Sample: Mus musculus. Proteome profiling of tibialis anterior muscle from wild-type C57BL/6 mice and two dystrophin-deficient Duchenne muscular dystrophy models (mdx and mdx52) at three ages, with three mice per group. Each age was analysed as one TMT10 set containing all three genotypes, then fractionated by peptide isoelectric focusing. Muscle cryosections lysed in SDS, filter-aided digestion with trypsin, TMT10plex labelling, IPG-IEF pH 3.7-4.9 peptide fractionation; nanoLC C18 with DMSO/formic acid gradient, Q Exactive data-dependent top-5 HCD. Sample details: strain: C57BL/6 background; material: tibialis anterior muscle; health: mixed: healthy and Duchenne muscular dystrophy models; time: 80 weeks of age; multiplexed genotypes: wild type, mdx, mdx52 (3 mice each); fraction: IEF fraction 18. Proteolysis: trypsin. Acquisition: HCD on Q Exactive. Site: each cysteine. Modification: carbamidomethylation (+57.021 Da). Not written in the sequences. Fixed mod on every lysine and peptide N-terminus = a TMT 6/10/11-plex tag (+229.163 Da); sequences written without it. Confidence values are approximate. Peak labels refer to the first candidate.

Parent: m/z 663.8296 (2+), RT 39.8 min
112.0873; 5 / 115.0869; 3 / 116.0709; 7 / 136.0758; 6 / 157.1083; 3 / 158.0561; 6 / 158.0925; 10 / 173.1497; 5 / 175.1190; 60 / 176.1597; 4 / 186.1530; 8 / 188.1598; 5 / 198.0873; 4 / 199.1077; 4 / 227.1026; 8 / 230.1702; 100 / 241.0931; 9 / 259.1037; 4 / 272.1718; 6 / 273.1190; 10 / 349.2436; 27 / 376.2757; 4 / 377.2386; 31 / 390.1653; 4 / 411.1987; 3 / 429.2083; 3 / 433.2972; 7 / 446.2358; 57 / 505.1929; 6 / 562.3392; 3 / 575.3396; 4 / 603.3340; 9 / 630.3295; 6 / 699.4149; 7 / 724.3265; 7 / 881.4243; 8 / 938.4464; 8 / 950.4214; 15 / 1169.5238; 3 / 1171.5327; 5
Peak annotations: 175.1190 = y1 +R, 446.2358 = y4 +GVD, 724.3265 = y6 +YD, 950.4214 = y8 +PE, 377.2386 = b1 +F, 603.3340 = b3 +PE, 881.4243 = b5 +YD, 938.4464 = b6 +G, 157.1083 = y1-18, 158.0925 = y1-17, 273.1190 = y2-17, 429.2083 = y4-17, 349.2436 = a1, 575.3396 = a3, 199.1077 = PE-28 internal, 227.1026 = PE internal, 390.1653 = PEY internal, 505.1929 = PEYD internal, 112.0873 = immonium R-17, 136.0758 = immonium Y, 230.1702 = cleaved tag
Hits:
1) FPEYDGVDR - confident
Formula: C57[13C]4H88N13[15N]O19
Error: -0.6 ppm
Matched intensity: 80%
Cleavages seen: 5 of 8
Precursor neutral mass: 1325.645 Da
Peptide ends: one end was not made by the enzyme
Order not fixed by the main ion series: P2-E3, Y4-D5, V7-D8